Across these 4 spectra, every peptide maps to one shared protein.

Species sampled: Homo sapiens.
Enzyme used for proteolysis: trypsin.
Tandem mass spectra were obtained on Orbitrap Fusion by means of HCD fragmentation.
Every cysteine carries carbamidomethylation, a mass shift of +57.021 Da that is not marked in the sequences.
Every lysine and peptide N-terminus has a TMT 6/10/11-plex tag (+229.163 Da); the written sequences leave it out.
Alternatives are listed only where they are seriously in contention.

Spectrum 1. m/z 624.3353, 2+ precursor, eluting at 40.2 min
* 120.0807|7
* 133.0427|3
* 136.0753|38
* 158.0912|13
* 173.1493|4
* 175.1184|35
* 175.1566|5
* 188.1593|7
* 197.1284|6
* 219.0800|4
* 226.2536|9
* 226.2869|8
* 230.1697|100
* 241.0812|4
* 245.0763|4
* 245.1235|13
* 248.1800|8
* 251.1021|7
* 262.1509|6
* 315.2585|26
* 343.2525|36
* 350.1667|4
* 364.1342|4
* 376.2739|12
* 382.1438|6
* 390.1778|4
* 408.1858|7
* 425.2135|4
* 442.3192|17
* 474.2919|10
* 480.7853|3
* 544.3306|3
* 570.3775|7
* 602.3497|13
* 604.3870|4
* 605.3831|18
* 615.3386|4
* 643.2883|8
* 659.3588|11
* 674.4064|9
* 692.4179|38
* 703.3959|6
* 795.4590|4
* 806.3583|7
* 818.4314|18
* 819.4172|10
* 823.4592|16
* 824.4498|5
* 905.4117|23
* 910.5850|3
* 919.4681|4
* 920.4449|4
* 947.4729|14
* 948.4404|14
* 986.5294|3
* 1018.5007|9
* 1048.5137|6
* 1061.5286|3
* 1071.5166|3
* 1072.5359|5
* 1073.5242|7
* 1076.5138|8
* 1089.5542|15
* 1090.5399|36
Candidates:
#1 IVYSMYSR (confidence 99%)
Explained peaks: Y immonium = 136.0753; y1-NH3 = 158.0912; y1 = 175.1184; SM internal = 219.0800; cleaved tag = 230.1697; y2-NH3 = 245.1235; YS internal = 251.1021; y2 = 262.1509; a1 = 315.2585; b1 = 343.2525; YSM-H2O internal = 364.1342; YSM internal = 382.1438; y3-NH3 = 408.1858; y3 = 425.2135; b2 = 442.3192; b3 = 605.3831; precursor-H2O++ = 615.3386; y5 = 643.2883; b4-H2O = 674.4064; b4 = 692.4179; a5 = 795.4590; y6 = 806.3583; b5 = 823.4592; y7 = 905.4117; b6 = 986.5294

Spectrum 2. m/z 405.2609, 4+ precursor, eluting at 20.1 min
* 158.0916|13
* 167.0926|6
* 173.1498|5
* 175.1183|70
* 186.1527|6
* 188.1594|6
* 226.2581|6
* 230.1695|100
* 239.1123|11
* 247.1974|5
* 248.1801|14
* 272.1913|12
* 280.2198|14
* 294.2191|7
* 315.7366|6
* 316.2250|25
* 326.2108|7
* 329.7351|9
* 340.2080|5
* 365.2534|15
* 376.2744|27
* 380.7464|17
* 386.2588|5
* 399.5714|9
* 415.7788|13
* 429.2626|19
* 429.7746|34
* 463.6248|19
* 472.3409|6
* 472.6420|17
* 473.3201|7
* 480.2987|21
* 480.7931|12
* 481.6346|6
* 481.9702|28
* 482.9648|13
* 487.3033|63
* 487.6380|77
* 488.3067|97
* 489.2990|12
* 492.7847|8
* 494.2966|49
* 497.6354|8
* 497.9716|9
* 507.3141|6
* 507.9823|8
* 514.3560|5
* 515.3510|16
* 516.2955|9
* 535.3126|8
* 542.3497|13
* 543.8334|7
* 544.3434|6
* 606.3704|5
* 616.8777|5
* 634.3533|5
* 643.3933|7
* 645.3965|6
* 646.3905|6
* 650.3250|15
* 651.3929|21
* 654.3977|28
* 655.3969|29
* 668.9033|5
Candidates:
#1 KAAEEVKR (confidence 99%)
Explained peaks: y1-NH3 = 158.0916; y1 = 175.1183; cleaved tag = 230.1695; b1++ = 294.2191; y3++ = 316.2250; b2++ = 329.7351; b3++ = 365.2534; y4++ = 380.7464; b4++ = 429.7746; b7+++ = 481.9702; b5++ = 494.2966; y2-NH3 = 515.3510; b6-NH3++ = 535.3126; b6++ = 543.8334

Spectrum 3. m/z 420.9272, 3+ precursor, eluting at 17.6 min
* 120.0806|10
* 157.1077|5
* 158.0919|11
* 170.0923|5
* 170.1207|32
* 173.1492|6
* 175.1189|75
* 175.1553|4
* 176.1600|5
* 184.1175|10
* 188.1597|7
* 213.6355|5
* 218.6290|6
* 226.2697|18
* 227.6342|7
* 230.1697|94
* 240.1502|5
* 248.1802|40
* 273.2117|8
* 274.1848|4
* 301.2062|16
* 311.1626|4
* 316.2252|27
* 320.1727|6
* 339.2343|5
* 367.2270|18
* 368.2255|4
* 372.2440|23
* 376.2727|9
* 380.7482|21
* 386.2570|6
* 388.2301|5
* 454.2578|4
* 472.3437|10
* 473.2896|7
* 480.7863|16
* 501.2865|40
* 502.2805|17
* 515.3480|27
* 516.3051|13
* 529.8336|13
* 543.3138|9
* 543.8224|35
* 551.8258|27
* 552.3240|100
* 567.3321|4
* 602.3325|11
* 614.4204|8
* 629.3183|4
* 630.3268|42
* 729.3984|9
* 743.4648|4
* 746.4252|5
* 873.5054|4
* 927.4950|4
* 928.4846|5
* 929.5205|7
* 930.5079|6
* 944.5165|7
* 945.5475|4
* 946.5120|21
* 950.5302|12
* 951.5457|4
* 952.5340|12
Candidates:
#1 AAEEVKR (confidence 99%)
Explained peaks: y1-H2O = 157.1077; y1-NH3 = 158.0919; y1 = 175.1189; cleaved tag = 230.1697; a1 = 273.2117; b1 = 301.2062; y3++ = 316.2252; b2 = 372.2440; y4++ = 380.7482; a3 = 473.2896; y6++ = 480.7863; b3 = 501.2865; y2-NH3 = 515.3480; a4 = 602.3325; y3-NH3 = 614.4204; b4 = 630.3268; b5 = 729.3984; y4-NH3 = 743.4648

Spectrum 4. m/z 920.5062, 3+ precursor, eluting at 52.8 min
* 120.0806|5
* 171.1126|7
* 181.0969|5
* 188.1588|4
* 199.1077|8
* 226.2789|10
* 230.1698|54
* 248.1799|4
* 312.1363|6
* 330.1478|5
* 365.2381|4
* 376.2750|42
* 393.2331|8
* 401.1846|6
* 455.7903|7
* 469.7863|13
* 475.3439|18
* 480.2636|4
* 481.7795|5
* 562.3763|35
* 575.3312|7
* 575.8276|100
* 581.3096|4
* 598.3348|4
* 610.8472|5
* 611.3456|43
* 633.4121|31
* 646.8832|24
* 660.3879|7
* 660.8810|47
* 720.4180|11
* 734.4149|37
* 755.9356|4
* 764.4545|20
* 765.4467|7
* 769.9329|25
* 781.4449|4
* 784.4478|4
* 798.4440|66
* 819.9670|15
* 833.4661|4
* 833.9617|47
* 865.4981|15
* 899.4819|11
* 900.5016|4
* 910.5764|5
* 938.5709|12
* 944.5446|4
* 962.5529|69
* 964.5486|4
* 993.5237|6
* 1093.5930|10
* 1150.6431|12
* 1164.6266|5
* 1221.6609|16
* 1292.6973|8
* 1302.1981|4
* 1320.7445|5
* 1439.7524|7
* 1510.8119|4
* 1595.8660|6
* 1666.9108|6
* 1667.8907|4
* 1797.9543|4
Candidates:
#1 YSTKPDAVFAGAMPTMASVK (confidence 99%)
Explained peaks: F immonium = 120.0806; AV internal = 171.1126; PT-H2O internal = 181.0969; PT internal = 199.1077; cleaved tag = 230.1698; MPT-H2O internal = 312.1363; MPT internal = 330.1478; a1 = 365.2381; y1 = 376.2750; b1 = 393.2331; AMPT internal = 401.1846; b4++ = 469.7863; y2 = 475.3439; b2 = 480.2636; y7++ = 481.7795; y3 = 562.3763; b6++ = 575.8276; b3 = 581.3096; b7++ = 611.3456; y4 = 633.4121; b8++ = 660.8810; b9++ = 734.4149; y5 = 764.4545; b10++ = 769.9329; b11++ = 798.4440; b12++ = 833.9617; y6 = 865.4981; b13++ = 899.4819; a4 = 910.5764; b4 = 938.5709; y7-H2O = 944.5446; y7 = 962.5529; y8 = 1093.5930; b6 = 1150.6431; y9 = 1164.6266; y10 = 1221.6609; y11 = 1292.6973; b8 = 1320.7445; y12 = 1439.7524; b11 = 1595.8660; b12 = 1666.9108; b13 = 1797.9543

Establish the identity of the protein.
Protein C-mannosyl-transferase DPY19L1 (DPY19L1, Q2PZI1).

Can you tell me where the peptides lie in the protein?
YSTKPDAVFAGAMPTMASVK (544-563), IVYSMYSR (587-594), KAAEEVKR (595-602), AAEEVKR (596-602).

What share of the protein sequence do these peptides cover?
Residues covered: 36; residues in the protein: 675; coverage: 5%.